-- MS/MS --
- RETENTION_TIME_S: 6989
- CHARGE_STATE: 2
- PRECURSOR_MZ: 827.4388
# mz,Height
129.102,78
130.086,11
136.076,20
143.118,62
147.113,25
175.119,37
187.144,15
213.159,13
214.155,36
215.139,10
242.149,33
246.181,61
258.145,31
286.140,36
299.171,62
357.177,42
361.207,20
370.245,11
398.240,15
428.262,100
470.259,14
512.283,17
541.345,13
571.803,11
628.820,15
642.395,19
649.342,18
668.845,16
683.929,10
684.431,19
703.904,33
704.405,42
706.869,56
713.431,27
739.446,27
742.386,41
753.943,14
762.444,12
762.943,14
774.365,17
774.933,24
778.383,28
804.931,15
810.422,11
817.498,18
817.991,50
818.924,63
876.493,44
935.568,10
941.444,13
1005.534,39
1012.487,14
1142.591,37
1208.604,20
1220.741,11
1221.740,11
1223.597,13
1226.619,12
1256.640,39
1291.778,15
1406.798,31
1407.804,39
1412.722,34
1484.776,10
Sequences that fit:
#1 (+57.02)-IAGVNHEYATIPGVR 80%
Identified fragments:
428.262	y4
818.924	precursor-NH3++
299.171	b3
143.118	a1
706.869	y13++
876.493	y8
742.386	y14++
1256.640	y11
1005.534	y9
175.119	y1
1142.591	y10
214.155	a2
1412.722	y13
242.149	b2
778.383	b7
713.431	y7
136.076	immonium Y
1208.604	b11-H2O
642.395	y6
649.342	b6
512.283	b5
628.820	y11++
398.240	b4
187.144	int(TI-CO)
1012.487	b9
941.444	b8
541.345	y5
1226.619	b11
571.803	y10++
370.245	a4
215.139	int(TI)

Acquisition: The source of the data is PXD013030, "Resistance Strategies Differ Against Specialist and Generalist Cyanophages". Sample details: organism: Synechococcus; treatment: cyanophage infection. Digestion of the proteins employed trypsin. MS2 spectra: HCD, acquired on Q Exactive.